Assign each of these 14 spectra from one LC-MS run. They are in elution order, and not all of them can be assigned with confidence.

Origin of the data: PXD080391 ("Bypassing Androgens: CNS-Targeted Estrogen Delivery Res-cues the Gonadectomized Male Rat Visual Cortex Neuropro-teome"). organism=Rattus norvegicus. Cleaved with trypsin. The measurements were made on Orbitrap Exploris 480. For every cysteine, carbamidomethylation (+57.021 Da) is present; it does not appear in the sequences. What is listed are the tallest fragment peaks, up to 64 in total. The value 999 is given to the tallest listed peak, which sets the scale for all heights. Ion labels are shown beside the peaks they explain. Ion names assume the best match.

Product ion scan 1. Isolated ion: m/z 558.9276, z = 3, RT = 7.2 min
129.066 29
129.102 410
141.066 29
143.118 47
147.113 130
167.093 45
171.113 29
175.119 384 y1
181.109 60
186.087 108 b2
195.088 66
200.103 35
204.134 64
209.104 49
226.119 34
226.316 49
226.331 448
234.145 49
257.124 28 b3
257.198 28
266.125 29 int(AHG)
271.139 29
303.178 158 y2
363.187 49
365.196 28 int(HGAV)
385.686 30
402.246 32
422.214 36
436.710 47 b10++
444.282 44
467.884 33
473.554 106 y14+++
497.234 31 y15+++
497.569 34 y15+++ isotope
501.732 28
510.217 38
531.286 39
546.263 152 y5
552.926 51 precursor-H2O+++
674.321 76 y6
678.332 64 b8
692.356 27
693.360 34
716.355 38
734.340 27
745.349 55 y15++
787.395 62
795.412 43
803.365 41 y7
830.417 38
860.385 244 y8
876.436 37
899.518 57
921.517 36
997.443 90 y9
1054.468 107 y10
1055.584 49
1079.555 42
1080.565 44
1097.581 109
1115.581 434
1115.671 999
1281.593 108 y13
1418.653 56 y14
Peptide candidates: {"GQAHGAVGHGEQGGEQR": "very strong"}
Species: Rattus norvegicus; Order not shown by the fragments: G1-Q2, G5-V7, G13-E15

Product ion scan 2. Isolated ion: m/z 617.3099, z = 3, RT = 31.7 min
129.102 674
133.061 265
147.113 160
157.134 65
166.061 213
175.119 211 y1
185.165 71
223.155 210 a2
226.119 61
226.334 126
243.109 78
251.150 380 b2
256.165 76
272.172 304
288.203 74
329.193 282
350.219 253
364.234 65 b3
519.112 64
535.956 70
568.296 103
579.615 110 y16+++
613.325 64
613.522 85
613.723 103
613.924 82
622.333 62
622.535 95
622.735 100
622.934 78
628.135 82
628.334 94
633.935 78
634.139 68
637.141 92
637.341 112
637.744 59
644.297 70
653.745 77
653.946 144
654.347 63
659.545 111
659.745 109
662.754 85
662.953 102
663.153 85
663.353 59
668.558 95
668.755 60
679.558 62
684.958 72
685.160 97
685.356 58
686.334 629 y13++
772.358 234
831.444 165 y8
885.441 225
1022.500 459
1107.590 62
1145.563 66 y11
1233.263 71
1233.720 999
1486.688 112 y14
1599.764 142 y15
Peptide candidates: {"IHIDPEAQDGSPATSRR": "strong"}
Species: Rattus norvegicus; Order not shown by the fragments: P5-E6, A7-D9, G10-R16

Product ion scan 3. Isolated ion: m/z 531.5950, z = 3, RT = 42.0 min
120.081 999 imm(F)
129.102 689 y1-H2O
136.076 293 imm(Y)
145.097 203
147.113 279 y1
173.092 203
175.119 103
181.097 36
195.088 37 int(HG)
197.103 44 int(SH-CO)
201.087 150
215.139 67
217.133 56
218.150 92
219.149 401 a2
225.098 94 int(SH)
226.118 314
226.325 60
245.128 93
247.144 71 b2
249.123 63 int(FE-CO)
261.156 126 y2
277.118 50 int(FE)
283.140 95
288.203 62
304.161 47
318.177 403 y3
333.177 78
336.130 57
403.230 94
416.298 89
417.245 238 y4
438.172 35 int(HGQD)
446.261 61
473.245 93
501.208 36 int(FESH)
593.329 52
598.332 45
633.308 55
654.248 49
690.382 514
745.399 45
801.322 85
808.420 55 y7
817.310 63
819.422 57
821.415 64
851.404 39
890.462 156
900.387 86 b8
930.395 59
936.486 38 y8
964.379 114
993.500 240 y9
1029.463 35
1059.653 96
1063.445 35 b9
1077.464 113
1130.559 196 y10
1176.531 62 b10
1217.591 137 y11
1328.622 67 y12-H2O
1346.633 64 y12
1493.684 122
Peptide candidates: {"VFESHGQDYLVGNK": "very strong"}
Species: Rattus norvegicus; Order not shown by the fragments: V1-F2

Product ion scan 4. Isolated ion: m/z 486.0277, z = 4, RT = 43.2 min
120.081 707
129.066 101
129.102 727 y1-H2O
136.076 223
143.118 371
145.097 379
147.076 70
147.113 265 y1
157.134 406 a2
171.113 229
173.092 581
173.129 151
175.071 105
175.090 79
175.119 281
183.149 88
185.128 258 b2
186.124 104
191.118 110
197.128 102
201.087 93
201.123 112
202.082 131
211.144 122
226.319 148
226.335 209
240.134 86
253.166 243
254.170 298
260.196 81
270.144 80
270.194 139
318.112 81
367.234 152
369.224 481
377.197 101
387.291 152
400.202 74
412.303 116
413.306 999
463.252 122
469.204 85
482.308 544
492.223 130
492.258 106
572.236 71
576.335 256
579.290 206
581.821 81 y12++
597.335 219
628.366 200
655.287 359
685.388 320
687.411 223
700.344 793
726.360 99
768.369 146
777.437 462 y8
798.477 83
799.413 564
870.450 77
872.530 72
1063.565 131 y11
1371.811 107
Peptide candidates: {"AILAEAPLVTGQPGPGHGKK": "strong"}
Species: Rattus norvegicus; Order not shown by the fragments: A1-I2, L3-L8, T10-Q12, P13-K19
Apparently also in the isolation window: NSLYDMAR (2+, m/z 485.23): y1 175.119, b2 202.082, y3 377.197, y4 492.223, y5 655.287, y6 768.369

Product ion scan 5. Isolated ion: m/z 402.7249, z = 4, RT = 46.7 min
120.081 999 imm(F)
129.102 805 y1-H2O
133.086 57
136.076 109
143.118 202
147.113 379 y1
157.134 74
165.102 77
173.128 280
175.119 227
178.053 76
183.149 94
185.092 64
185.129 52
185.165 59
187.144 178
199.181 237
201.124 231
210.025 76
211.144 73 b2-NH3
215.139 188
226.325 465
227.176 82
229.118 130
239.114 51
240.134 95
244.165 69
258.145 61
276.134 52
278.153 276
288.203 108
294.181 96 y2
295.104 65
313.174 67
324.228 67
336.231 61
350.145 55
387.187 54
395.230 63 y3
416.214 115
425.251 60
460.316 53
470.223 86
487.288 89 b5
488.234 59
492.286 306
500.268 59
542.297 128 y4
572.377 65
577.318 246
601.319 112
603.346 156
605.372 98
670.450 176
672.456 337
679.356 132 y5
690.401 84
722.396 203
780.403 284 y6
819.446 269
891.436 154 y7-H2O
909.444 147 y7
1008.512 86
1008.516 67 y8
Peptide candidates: {"VKTTGIVETHFTFK": "very strong"}
Order not shown by the fragments: V1-G5

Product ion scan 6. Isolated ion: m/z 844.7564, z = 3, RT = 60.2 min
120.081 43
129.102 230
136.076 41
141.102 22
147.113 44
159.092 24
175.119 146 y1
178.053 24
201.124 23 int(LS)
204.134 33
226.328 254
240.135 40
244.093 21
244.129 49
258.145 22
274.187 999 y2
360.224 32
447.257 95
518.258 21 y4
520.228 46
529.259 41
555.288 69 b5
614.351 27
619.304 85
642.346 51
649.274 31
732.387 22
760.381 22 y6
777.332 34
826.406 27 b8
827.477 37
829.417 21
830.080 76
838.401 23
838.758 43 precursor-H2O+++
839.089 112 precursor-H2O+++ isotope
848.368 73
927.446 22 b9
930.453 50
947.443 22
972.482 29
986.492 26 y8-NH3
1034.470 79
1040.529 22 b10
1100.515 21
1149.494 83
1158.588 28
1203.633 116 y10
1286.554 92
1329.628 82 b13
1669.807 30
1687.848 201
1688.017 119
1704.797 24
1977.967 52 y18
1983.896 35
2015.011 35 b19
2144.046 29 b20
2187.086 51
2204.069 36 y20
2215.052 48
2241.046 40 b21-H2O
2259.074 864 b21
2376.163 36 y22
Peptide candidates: {"RATPEPSSTLSSDTVSRLEEDVR": "very strong"}
Species: Rattus norvegicus; Order not shown by the fragments: A2-T3, P4-E5, P6-S8, S11-D13, T14-R17, L18-E19

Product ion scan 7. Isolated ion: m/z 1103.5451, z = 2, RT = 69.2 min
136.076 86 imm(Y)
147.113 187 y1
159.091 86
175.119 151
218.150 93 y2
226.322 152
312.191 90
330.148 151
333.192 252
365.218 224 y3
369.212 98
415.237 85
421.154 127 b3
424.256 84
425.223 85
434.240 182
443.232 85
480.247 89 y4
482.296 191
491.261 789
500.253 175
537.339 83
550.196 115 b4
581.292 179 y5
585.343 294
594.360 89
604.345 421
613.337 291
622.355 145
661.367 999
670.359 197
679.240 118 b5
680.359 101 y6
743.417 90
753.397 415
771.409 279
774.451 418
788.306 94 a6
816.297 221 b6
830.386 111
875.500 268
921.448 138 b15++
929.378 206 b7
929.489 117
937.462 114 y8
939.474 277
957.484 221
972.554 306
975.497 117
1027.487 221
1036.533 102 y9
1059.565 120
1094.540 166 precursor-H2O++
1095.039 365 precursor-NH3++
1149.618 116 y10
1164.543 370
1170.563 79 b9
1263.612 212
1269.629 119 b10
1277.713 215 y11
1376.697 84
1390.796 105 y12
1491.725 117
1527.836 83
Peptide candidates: {"CPYEEHIKLVQEVTDFAK": "very strong"}
Species: Rattus norvegicus; Order not shown by the fragments: C1-Y3, Q11-E12

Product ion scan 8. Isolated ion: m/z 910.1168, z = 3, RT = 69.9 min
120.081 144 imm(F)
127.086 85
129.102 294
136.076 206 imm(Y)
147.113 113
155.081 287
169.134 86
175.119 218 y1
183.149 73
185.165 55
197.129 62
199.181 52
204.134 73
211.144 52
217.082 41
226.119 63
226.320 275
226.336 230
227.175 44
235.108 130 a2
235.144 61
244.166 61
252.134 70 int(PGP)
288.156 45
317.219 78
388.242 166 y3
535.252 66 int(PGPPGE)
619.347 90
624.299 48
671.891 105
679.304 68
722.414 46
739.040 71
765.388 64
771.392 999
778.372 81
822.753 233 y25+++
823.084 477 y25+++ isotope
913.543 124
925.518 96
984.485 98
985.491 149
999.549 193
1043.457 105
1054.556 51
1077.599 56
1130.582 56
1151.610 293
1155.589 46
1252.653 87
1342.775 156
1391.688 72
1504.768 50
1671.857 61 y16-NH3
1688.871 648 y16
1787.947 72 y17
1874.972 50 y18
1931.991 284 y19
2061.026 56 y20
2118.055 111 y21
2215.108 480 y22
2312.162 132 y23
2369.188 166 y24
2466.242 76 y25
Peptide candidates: {"DFPGPPGEGSVPGPGVVSYTTVQDGRR": "very strong"}
Species: Rattus norvegicus; Order not shown by the fragments: D1-F2, P12-D24, G25-R26

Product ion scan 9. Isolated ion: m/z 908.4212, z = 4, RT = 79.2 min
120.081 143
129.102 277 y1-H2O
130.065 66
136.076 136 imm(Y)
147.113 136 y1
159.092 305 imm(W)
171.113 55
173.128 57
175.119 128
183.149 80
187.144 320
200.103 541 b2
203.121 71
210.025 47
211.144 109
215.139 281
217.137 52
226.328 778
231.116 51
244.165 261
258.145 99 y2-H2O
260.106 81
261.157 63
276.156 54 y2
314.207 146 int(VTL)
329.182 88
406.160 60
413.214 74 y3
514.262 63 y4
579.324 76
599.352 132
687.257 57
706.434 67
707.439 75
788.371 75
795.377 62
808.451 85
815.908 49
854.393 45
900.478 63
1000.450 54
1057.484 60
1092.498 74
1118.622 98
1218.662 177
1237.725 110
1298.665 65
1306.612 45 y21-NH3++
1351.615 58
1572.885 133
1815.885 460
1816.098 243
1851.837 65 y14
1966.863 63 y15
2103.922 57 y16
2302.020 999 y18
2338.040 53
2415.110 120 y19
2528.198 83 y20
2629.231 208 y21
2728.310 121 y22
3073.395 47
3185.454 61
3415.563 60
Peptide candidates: {"AQWGSNMQVTLIPTHDSEVMREWYQETHEK": "strong"}
Species: Rattus norvegicus; Order not shown by the fragments: A1-Q2, W3-Q8, P13-T14, S17-E26
Apparently also in the isolation window: SVAAIHPSLEIPMLIPK (2+, m/z 908.52): y2 244.165, b4 329.182, b6 579.324, b11 1118.622, y11 1237.725, b15 1572.885

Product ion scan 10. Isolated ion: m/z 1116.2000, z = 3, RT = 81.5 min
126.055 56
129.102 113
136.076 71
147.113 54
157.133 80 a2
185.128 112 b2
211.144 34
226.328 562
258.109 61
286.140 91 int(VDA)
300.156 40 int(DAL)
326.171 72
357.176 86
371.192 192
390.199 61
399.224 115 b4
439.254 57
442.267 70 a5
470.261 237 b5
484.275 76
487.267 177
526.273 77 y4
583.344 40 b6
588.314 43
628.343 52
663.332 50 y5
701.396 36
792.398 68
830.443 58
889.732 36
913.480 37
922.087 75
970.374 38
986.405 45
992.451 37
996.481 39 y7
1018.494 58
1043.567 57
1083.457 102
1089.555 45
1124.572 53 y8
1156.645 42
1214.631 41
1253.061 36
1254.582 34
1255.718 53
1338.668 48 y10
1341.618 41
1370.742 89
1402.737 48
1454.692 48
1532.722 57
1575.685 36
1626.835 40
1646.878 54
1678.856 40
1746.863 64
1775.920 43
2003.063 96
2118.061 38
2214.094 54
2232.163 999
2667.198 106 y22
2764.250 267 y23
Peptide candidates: {"AIVDALPPPCESACALPMDVDKWFHHQKN": "strong"}
Species: Rattus norvegicus; Order not shown by the fragments: A1-I2, V3-D4, P8-D19, V20-D21, W23-F24, H26-N29

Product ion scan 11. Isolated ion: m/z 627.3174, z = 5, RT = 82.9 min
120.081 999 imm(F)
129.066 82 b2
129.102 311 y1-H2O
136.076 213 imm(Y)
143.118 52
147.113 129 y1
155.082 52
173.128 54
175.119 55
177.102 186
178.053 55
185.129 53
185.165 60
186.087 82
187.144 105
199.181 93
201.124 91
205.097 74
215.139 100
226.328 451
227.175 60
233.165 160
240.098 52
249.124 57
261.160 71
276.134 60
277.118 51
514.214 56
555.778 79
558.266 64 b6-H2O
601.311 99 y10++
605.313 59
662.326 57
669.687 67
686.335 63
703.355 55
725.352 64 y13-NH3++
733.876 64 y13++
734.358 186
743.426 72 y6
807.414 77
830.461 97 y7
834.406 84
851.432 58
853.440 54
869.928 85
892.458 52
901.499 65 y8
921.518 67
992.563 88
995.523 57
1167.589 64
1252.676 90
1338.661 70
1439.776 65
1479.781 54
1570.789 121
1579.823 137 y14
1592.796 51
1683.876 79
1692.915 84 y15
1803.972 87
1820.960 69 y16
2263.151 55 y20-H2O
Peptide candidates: {"AGTFQAFEQFGQQLLAHGHYASPEIKEK": "strong"}
Order not shown by the fragments: A1-G2, T3-Q12, A16-G18, H19-Y20, P23-E27

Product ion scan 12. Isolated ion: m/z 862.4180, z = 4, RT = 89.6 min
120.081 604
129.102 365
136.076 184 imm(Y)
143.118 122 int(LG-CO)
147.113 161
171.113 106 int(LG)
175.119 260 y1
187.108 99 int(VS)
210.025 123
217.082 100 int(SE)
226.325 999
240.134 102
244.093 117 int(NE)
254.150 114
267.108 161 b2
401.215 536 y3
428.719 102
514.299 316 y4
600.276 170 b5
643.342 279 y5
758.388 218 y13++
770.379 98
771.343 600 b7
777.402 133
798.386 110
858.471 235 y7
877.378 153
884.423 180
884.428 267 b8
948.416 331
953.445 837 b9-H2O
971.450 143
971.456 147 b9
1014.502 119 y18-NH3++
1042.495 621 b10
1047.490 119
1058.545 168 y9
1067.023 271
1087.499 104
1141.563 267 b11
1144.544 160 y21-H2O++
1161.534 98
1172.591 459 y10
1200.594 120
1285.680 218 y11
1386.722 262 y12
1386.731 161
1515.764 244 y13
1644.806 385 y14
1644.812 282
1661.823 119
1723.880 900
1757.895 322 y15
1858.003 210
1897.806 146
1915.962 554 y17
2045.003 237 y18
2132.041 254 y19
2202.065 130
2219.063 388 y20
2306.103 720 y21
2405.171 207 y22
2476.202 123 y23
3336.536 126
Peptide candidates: {"EHGYLGNLSAVSSSEGTIEETLNEASKELPER": "moderate", "HEGYLGNLSAVSSSEGTIEETLNEASKELPER": "very weak"}

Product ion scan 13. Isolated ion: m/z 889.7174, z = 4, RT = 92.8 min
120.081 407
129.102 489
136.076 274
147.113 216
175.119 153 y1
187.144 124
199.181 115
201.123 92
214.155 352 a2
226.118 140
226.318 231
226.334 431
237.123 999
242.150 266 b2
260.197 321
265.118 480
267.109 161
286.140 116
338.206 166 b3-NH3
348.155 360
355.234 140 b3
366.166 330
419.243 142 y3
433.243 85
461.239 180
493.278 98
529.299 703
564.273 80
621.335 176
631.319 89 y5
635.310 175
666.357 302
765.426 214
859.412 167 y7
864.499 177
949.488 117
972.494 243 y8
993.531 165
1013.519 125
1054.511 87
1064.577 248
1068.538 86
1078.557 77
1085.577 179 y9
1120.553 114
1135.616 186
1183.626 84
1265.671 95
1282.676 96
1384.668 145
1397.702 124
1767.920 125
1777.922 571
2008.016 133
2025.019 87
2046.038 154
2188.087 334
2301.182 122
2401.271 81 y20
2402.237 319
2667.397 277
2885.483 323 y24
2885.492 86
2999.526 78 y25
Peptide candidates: {"QLIMANPQMQQLIQRNPEISHLLNNPDIMR": "strong"}
Species: Rattus norvegicus; Order not shown by the fragments: Q1-L2, M4-A5, P7-Q10, Q11-H21, P26-D27, I28-M29

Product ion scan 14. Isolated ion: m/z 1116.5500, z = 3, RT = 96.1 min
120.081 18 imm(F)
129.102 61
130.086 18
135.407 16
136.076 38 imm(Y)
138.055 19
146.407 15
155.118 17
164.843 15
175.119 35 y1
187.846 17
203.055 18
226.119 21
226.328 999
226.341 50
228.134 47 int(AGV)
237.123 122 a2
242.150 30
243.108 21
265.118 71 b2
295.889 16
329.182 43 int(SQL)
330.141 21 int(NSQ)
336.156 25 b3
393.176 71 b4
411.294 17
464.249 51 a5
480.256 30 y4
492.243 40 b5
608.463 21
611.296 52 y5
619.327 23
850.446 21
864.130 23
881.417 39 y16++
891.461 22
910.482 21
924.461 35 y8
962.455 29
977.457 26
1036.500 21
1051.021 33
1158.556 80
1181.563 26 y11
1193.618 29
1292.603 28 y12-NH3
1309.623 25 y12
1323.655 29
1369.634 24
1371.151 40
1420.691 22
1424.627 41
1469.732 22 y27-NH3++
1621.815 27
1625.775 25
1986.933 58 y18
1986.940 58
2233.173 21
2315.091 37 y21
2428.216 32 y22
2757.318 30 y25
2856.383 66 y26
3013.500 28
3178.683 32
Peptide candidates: {"TYAGVVNSQLSQLPQHSIDQGAEDVVMAFSR": "very strong"}
Species: Rattus norvegicus; Order not shown by the fragments: T1-Y2, N7-Q9, S11-L13, P14-Q15, H16-D19, G21-E23, D24-V26, A28-S30